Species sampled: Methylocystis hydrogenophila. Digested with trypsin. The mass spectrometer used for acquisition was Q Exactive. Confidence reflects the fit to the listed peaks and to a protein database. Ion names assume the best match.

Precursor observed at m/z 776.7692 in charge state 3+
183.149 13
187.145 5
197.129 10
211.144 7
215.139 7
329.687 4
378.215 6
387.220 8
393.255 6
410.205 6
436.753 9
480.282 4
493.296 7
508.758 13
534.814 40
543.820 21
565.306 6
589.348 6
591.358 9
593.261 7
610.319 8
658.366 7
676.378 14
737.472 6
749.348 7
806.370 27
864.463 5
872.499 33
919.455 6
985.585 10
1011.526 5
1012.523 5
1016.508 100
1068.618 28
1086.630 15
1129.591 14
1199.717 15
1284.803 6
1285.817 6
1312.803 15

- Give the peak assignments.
  183.149 = int LP-CO; 187.145 = int IT-CO; 197.129 = int PV; 211.144 = int LP; 215.139 = int IT; 329.687 = b6-H2O++; 378.215 = b7-H2O++; 387.220 = b7++; 436.753 = b8++; 493.296 = b9++; 508.758 = y10++; 534.814 = b10-H2O++; 543.820 = b10++; 565.306 = y11++; 589.348 = b5+; 591.358 = b11-H2O++; 593.261 = y5+; 658.366 = b6-H2O+; 676.378 = b6+; 749.348 = y7+; 806.370 = y8+; 872.499 = b8+; 919.455 = y9+; 985.585 = b9+; 1016.508 = y10+; 1068.618 = b10-H2O+; 1086.630 = b10+; 1129.591 = y11+; 1199.717 = b11+; 1284.803 = a12+; 1285.817 = a12+ isotope; 1312.803 = b12+

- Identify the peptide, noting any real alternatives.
  RYGIVSPVITLLPIGGVADMEK, 0.99

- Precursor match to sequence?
  We calculate m/z 776.7714, so the error is -2.8 ppm.

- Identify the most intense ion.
  The annotation at m/z 1016.508 is y10+, which stands for the last 10 residues (PIGGVADMEK), charge 1+.